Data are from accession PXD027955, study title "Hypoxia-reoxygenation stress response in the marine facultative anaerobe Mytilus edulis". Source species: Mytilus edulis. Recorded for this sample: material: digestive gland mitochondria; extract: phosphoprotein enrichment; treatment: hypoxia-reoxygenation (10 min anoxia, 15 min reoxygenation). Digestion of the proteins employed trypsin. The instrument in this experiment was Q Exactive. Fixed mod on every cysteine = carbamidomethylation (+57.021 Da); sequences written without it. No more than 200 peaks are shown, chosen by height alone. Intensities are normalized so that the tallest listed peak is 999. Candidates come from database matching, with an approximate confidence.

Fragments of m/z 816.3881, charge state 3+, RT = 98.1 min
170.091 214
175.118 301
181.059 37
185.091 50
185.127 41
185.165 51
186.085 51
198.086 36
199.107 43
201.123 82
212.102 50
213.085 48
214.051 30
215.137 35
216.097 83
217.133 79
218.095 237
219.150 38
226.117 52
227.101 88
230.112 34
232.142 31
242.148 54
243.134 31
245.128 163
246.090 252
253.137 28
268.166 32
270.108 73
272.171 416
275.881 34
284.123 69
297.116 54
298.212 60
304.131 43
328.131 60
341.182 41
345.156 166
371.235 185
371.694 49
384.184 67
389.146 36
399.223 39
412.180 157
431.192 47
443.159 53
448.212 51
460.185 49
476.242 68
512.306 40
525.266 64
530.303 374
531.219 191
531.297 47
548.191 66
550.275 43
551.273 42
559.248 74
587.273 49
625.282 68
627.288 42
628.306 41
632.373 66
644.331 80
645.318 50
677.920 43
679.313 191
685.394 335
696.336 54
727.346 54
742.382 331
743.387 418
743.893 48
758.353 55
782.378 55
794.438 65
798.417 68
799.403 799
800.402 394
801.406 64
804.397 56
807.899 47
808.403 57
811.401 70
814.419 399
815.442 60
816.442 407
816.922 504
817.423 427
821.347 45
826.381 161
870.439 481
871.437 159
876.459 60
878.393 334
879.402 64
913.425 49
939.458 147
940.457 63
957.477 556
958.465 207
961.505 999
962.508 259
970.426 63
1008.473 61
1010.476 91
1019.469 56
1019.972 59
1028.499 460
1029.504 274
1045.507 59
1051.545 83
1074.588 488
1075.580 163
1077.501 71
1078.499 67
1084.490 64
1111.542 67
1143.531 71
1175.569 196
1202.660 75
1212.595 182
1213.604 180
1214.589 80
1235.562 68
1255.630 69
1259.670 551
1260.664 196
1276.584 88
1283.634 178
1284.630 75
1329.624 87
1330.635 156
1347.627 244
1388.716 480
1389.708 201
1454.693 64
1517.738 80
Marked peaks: 799.40 is y7, 957.48 is y9, 870.44 is y8, 1028.50 is y10, 800.40 is y7 iso1, 530.30 is y4, 742.38 is y6, 175.12 is y1, 1029.50 is y10 iso1, 246.09 is b2, 1347.63 is y13, 218.10 is a2, 531.22 is b5, 1212.60 is y12-CH4SO, 1213.60 is y12-CH4SO iso1, 1283.63 is y13-CH4SO, 345.16 is b3, 871.44 is y8 iso1, 939.46 is y9-H2O, 1276.58 is y12, 1329.62 is y13-H2O, 216.10 is int(SAG), 1284.63 is y13-CH4SO iso1, 270.11 is int(GPD), 1111.54 is y11-CH4SO, 801.41 is y7 iso2, 970.43 is b10-NH3, 940.46 is y9-H2O iso1, 328.13 is b3-NH3, 782.38 is y7-NH3, 242.15 is int(AIG), 443.16 is b4-NH3, 226.12 is int(AGP), 212.10 is int(ASA-H2O), 460.19 is b4, 371.69 is y6^2+, 628.31 is y5-NH3, 399.22 is int(VDAI), 198.09 is int(SAG-H2O), 230.11 is int(ASA)
First choice: NMVDAIGANTLATM[+15.9949]ASAGPDQQVR (0.90)
Mods: oxidation on M14 | Formula: C99H167N31O37S2 | Mass error: -6.4 ppm | Bond coverage: 13 of 23 | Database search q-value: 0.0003